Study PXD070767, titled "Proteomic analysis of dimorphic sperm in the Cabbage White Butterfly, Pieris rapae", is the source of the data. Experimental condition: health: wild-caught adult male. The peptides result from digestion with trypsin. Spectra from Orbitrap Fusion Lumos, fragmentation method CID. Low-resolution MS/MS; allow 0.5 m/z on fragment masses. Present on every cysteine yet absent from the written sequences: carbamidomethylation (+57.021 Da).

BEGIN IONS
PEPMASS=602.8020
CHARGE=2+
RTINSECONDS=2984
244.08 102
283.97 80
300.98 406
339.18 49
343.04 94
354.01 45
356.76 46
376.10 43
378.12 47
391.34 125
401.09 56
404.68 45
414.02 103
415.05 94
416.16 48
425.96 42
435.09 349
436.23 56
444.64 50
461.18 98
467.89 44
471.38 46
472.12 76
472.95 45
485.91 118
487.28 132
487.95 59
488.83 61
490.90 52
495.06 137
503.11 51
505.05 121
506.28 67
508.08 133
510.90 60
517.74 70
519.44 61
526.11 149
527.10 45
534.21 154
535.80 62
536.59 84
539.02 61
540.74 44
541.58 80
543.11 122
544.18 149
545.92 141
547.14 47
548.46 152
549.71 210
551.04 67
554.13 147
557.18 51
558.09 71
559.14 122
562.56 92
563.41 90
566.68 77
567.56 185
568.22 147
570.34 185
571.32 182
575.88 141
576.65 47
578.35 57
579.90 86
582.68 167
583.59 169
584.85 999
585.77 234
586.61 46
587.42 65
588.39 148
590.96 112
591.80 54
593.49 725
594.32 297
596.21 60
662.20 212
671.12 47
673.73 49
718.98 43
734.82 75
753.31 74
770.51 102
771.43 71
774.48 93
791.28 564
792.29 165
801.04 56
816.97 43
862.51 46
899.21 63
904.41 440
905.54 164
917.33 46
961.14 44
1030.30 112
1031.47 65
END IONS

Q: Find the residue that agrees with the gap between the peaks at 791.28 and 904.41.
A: Observed difference: 113.13. Matching residue: leucine or isoleucine (L/I). Residue mass: 113.08.

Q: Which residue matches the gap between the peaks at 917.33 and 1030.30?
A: With a residue mass of 113.08, leucine or isoleucine (L/I) matches the gap of 112.97.

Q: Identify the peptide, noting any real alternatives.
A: NGEIEQVM[Oxidation]IR, 0.99

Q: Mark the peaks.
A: y3 (435.09); y4 (534.21); y5 (662.20); y6 (791.28); y7 (904.41); y9^2 (545.92); b3 (300.98); b4 (414.02); b5 (543.11); b6 (671.12); b8 (917.33); b9 (1030.30); b3-17 (283.97); b5-17 (526.11); b7-17 (753.31); b8-18 (899.21); p-18^2 (593.49); y3 M+1 (436.23); b5-17 M+1 (527.10); y6 M+1 (792.29); y7 M+1 (905.54); b9 M+1 (1031.47)

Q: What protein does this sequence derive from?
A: Uncharacterized protein (PIBRA_LOCUS12583, A0A9P0XFL4, Pieris brassicae), residues 99 to 108; it is shared, with other genes numbering 1.

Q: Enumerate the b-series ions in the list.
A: b3, b4, b5, b6, b8 and b9.

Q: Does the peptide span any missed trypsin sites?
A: Zero missed sites.